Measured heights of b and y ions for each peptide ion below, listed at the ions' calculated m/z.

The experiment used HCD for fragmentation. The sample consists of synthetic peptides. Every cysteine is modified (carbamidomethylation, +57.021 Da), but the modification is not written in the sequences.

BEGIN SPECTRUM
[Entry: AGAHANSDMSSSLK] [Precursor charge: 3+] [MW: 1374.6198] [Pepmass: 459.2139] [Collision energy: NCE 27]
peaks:
129.066; 5 "b(2)"
147.113; 12 "y(1)"
260.197; 7 "y(2)"
261.150; 4 "y(5)++"
261.625; 3 "b(6)++"
305.141; 5 "b(7)++"
326.670; 9 "y(6)++"
337.162; 9 "b(4)"
347.229; 10 "y(3)"
362.654; 23 "b(8)++"
408.199; 9 "b(5)"
428.174; 1 "b(9)++"
434.261; 32 "y(4)"
471.690; 2 "b(10)++"
521.293; 100 "y(5)"
522.242; 5 "b(6)"
588.769; 6 "y(11)++"
609.274; 12 "b(7)"
624.288; 3 "y(12)++"
652.333; 53 "y(6)"
652.799; 16 "y(13)++"
724.301; 64 "b(8)"
767.360; 11 "y(7)"
854.392; 4 "y(8)"
855.341; 6 "b(9)"
968.435; 2 "y(9)"
1039.472; 3 "y(10)"
END SPECTRUM

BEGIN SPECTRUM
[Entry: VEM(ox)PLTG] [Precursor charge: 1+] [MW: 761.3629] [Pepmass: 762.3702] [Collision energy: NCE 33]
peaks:
177.087; 12 "y(2)"
229.118; 48 "b(2)"
290.171; 9 "y(3)"
376.154; 67 "b(3)"
387.224; 100 "y(4)"
473.206; 11 "b(4)"
534.259; 20 "y(5)"
586.291; 14 "b(5)"
687.338; 6 "b(6)"
END SPECTRUM

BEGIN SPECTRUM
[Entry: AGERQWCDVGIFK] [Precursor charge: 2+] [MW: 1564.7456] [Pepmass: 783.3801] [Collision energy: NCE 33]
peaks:
129.066; 2 "b(2)"
147.113; 44 "y(1)"
258.108; 1 "b(3)"
294.181; 100 "y(2)"
407.265; 9 "y(3)"
414.210; 10 "b(4)"
444.693; 2 "b(7)++"
464.287; 26 "y(4)"
502.206; 26 "b(8)++"
542.268; 5 "b(5)"
551.740; 4 "b(9)++"
563.355; 34 "y(5)"
580.251; 19 "b(10)++"
636.793; 2 "b(11)++"
654.830; 4 "y(10)++"
678.382; 4 "y(6)"
728.347; 11 "b(6)"
747.862; 1 "y(12)++"
838.413; 6 "y(7)"
888.378; 7 "b(7)"
1003.405; 93 "b(8)"
1024.492; 4 "y(8)"
1102.474; 15 "b(9)"
1152.551; 3 "y(9)"
1159.495; 77 "b(10)"
1272.579; 49 "b(11)"
1419.647; 11 "b(12)"
END SPECTRUM

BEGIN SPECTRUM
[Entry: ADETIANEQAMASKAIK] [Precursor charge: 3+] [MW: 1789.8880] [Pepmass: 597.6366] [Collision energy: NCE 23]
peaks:
147.113; 2 "y(1)"
187.071; 33 "b(2)"
316.114; 12 "b(3)"
410.241; 1 "y(8)++"
417.162; 12 "b(4)"
474.271; 1 "y(9)++"
530.246; 6 "b(5)"
538.792; 3 "y(10)++"
546.361; 1 "y(5)"
595.814; 20 "y(11)++"
601.283; 2 "b(6)"
617.398; 3 "y(6)"
631.332; 100 "y(12)++"
687.874; 68 "y(13)++"
738.398; 71 "y(14)++"
802.919; 66 "y(15)++"
819.476; 4 "y(8)"
860.433; 19 "y(16)++"
947.534; 2 "y(9)"
END SPECTRUM

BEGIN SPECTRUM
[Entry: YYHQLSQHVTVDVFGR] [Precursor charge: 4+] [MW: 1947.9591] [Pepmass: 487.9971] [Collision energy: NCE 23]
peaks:
175.119; 2 "y(1)"
190.108; 14 "y(3)++"
232.140; 25 "y(2)"
239.642; 5 "y(4)++"
297.156; 2 "y(5)++"
379.209; 74 "y(3)"
386.189; 2 "b(9)+++"
419.872; 4 "b(10)+++"
464.193; 2 "b(3)"
478.277; 12 "y(4)"
491.237; 15 "b(12)+++"
529.246; 6 "b(8)++"
541.618; 2 "y(14)+++"
573.283; 6 "b(14)+++"
578.780; 8 "b(9)++"
592.251; 1 "b(4)"
593.304; 12 "y(5)"
595.973; 5 "y(15)+++"
622.823; 2 "y(11)++"
629.304; 22 "b(10)++"
678.838; 5 "b(11)++"
692.373; 2 "y(6)"
705.336; 1 "b(5)"
736.352; 100 "b(12)++"
785.886; 13 "b(13)++"
793.420; 2 "y(7)"
END SPECTRUM

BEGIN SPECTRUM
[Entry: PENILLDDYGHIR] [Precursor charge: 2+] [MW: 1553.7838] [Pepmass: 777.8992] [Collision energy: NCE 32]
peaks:
175.119; 12 "y(1)"
227.103; 41 "b(2)"
288.203; 4 "y(2)"
341.146; 100 "b(3)"
425.262; 4 "y(3)"
454.230; 38 "b(4)"
482.283; 8 "y(4)"
551.288; 3 "y(9)++"
567.314; 11 "b(5)"
645.347; 51 "y(5)"
680.398; 1 "b(6)"
760.374; 32 "y(6)"
795.425; 1 "b(7)"
875.401; 46 "y(7)"
988.485; 70 "y(8)"
1101.569; 72 "y(9)"
1214.653; 13 "y(10)"
1328.696; 20 "y(11)"
1457.738; 6 "y(12)"
END SPECTRUM

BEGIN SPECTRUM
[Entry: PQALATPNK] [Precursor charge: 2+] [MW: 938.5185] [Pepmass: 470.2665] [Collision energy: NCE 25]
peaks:
147.113; 7 "y(1)"
226.119; 66 "b(2)"
261.156; 2 "y(2)"
297.156; 25 "b(3)"
358.208; 31 "y(3)"
410.240; 11 "b(4)"
421.740; 6 "y(8)++"
459.256; 13 "y(4)"
481.277; 8 "b(5)"
530.293; 17 "y(5)"
582.325; 11 "b(6)"
643.377; 25 "y(6)"
679.377; 2 "b(7)"
714.414; 100 "y(7)"
793.420; 3 "b(8)"
842.473; 24 "y(8)"
END SPECTRUM